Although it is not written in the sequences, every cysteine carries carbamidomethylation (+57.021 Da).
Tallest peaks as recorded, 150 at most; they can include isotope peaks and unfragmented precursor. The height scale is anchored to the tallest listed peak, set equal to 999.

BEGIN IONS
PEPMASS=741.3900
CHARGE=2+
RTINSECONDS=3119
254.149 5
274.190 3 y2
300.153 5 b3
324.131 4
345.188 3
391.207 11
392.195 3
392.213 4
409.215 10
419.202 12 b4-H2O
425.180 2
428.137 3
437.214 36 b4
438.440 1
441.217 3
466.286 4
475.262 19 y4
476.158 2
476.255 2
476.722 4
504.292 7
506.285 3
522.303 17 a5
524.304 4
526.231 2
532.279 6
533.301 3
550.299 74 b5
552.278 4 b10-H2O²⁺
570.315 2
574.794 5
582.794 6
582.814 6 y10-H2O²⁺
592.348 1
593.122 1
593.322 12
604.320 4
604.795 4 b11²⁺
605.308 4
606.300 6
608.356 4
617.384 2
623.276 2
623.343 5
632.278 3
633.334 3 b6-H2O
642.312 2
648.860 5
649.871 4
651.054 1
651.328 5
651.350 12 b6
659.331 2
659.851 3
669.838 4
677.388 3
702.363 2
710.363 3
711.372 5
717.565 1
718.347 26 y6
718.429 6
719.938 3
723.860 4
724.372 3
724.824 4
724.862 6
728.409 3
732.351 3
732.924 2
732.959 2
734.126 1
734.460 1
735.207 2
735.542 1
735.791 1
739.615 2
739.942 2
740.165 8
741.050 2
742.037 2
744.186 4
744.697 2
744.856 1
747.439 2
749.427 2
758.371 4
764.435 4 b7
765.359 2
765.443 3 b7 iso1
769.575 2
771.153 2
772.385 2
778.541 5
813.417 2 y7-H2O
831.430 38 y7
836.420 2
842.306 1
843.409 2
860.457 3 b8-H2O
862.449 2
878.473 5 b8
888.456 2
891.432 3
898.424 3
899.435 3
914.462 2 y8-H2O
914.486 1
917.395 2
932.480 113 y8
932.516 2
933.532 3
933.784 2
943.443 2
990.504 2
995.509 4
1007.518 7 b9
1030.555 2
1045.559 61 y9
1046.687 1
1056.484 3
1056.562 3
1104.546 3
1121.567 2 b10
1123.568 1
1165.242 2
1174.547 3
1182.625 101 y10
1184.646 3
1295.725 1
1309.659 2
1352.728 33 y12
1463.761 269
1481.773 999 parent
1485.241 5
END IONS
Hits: {"EGIHLTLNENSVR": 0.99}
Modified residues: none
Theoretical neutral mass: 1480.7634 Da
Error: +1.4 ppm
Explained intensity: 72%
Backbone bonds with an ion: 10 of 12
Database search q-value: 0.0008
From protein: Outer membrane protein OmpA (SAMN05444388_103241, A0A1M5KWV7)
Order not fixed by the main ion series: G2-I3, V12-R13

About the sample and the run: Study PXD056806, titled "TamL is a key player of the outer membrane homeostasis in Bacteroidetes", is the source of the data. Organism: Flavobacterium johnsoniae. Conditions of this sample: medium: CYE medium. Digestion enzyme: trypsin. Instrument: timsTOF Pro.